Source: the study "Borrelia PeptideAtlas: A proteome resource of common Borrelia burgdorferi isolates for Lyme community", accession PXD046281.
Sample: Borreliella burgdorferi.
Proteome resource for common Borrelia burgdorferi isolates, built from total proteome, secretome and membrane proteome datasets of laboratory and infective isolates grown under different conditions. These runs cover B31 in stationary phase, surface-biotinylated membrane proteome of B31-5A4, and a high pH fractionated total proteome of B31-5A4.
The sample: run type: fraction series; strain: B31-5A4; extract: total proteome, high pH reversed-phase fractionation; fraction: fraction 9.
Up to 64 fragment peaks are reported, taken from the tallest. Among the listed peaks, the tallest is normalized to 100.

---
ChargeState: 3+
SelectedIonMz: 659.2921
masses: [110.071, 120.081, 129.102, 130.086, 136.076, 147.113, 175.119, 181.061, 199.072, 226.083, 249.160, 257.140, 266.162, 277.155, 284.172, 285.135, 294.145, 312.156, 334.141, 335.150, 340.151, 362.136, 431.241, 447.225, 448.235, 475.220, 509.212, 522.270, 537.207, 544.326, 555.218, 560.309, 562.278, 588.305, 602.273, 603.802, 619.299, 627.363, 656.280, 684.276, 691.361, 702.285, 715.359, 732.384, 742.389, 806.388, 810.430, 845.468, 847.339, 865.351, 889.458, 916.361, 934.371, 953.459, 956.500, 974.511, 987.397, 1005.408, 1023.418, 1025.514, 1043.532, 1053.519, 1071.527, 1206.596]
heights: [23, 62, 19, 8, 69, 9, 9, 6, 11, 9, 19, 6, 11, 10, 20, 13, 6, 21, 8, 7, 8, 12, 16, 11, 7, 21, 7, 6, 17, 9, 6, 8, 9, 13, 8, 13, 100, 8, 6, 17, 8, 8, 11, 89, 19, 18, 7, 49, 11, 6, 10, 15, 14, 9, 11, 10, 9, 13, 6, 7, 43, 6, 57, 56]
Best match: ENSSHFYSAFDM[Oxidation]IFHK
Confidence: 0.99
Also possible: none
Monoisotopic mass: 1974.8570 Da; Precursor error: -1.3 ppm; Bonds covered: 10 of 15; Neutral mass: 1974.854 Da
Marked peaks: 136.076 is imm. Y | 120.081 is imm. F | 110.071 is imm. H | 284.172 is y2 | 129.102 is y1-H2O | 742.389 is y6-CH4SO | 806.388 is y6 | 684.276 is b6-H2O | 537.207 is b5-H2O | 431.241 is y3 | 934.371 is b8-H2O | 1005.408 is b9-H2O | 847.339 is b7-H2O | 266.162 is y2-H2O | 889.458 is y7-CH4SO | 953.459 is y7 | 147.113 is y1 | 544.326 is y4 | 226.083 is b2-H2O | 627.363 is y5-CH4SO | 691.361 is y5 | 702.285 is b6 | 334.141 is internal AFD | 130.086 is y1-NH3 | 555.218 is b5 | 865.351 is b7 | 1023.418 is b9